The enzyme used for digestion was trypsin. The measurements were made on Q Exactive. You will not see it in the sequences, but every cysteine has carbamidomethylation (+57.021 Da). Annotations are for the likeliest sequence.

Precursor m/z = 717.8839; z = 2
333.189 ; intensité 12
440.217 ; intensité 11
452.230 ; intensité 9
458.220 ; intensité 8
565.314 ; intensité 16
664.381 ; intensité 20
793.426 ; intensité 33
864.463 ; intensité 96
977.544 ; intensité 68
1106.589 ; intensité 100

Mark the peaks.
452.23: y3 +YNR | 565.31: y4 +I | 664.38: y5 +V | 793.43: y6 +E | 864.46: y7 +A | 977.54: y8 +I | 1106.59: y9 +E | 458.22: b5 | 440.22: b5-H2O

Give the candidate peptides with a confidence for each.
AGTVEIAEVIYNR
ID confidence: 99%

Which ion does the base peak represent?
At m/z 1106.589 the ion is y9, which denotes the last 9 residues (EIAEVIYNR), charge 1+.

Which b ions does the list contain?
b5.